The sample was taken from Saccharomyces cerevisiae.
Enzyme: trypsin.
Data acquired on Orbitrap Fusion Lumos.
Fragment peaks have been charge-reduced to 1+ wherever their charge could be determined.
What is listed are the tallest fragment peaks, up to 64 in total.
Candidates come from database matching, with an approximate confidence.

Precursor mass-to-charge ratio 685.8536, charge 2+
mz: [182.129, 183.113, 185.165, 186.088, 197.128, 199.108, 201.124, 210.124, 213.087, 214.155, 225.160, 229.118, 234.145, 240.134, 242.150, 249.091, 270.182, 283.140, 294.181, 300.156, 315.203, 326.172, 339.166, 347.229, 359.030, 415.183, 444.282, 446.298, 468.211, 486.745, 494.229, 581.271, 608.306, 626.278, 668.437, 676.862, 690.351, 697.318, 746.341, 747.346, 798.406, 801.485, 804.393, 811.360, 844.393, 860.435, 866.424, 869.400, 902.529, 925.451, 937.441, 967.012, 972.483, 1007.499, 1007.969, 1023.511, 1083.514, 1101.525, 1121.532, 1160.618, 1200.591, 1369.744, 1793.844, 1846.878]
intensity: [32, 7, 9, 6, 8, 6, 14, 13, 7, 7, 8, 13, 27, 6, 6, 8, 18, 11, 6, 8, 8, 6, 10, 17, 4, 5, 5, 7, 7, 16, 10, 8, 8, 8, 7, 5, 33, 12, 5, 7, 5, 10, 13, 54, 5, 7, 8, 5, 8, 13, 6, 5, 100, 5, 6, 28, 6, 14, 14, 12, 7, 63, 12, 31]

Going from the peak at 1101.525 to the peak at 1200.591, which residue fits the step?
Gap: 99.066 | Match: valine (V) | Residue mass: 99.068

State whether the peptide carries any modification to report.
The answer is no.

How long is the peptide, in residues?
13 residues.

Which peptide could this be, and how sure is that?
VAVEPANPVEMSK
Confidence in the match: very high
Not ruled out: none

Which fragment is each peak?
234.145	y2
270.182	b3
283.140	int(PAN)
300.156	int(AVE)
326.172	int(VEP)
486.745	y9^2+
494.229	y4
608.306	int(PANPVE)
690.351	y6
804.393	y7
972.483	y9
1083.514	y10-18
1101.525	y10
1200.591	y11

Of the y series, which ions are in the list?
y2, y4, y6, y7, y9, y10 and y11.

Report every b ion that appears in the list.
b3.

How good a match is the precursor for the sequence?
Calc. m/z 685.8529, error +1.1 ppm.

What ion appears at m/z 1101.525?
Identity of m/z 1101.525: y10 - the last 10 residues (EPANPVEMSK), charge 1+.